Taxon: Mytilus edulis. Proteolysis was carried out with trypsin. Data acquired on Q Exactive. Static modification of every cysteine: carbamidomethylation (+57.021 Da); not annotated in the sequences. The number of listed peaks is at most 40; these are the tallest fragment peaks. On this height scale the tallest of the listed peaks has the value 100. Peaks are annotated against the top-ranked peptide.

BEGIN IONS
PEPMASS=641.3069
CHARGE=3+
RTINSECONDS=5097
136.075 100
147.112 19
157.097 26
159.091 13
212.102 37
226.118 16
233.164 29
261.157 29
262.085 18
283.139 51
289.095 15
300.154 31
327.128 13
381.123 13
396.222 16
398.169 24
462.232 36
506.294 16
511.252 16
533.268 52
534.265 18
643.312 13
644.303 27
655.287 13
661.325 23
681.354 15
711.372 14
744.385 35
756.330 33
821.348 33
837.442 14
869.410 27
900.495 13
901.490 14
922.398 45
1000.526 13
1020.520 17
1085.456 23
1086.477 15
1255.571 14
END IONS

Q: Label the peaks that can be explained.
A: {"136.075": "Imm-Y", "533.268": "y5", "283.139": "internal PNA", "922.398": "y8", "212.102": "internal PN", "462.232": "y4", "821.348": "y7", "261.157": "y2", "644.303": "y6-NH3", "157.097": "b2", "398.169": "internal DPNA", "1085.456": "y9", "661.325": "y6", "147.112": "y1", "262.085": "internal TC", "396.222": "internal PNAL", "289.095": "internal CQ", "1255.571": "y11", "837.442": "b9", "327.128": "internal DPN", "643.312": "y6-H2O", "1000.526": "b10"}

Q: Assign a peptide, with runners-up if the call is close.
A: GVDPNALGLYTCQASNNK
Estimated confidence: 0.99
Close rivals: none

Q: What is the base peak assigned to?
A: m/z 136.075, ion Imm-Y, the immonium ion of tyrosine.

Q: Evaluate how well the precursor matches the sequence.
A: The calculated m/z equals 641.3073; accordingly, the error equals -0.6 ppm.

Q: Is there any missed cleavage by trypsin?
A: No site was missed.